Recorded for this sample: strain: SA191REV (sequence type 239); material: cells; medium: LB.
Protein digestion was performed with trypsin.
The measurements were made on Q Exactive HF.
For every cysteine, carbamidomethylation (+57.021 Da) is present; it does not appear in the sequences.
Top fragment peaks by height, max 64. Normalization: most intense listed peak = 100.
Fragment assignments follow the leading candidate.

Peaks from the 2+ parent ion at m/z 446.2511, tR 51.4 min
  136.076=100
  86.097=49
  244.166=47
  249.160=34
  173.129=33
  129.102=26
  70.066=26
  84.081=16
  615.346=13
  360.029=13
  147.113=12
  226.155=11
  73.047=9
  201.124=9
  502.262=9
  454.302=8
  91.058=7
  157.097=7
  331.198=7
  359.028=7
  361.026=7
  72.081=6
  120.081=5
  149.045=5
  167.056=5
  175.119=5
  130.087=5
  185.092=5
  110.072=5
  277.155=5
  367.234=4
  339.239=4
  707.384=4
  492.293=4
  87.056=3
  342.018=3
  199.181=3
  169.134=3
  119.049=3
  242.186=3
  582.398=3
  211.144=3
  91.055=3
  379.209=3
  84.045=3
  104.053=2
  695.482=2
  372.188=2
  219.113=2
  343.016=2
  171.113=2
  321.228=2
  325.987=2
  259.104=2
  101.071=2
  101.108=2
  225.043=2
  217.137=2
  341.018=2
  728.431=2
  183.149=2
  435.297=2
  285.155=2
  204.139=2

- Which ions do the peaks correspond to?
  147.113  y1 +K
244.166  y2 +P
331.198  y3 +S
502.262  y5 +GN
615.346  y6 +L
728.431  y7 +L
277.155  b2 +YL
129.102  y1-H2O
130.087  y1-NH3
226.155  y2-H2O
249.160  a2
157.097  internal SP-CO
171.113  internal LG
185.092  internal SP
259.104  internal GNS
285.155  internal LGN
372.188  internal LGNS
70.066  imm(P)
84.081  imm(K-NH3)
86.097  imm(L/I)
87.056  imm(N)
101.108  imm(K)
136.076  imm(Y)

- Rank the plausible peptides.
  YLLGNSPK
Certainty: confident

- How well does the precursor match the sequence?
  Calculated m/z: 446.2504; error: +1.7 ppm.

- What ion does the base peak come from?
  The peak at m/z 136.076 is imm(Y): the immonium ion of tyrosine.

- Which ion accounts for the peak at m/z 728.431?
  m/z: 728.431 | Ion: y7 | Description: the last 7 residues (LLGNSPK), charge 1+

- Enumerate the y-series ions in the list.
  y1, y2, y3, y5, y6 and y7.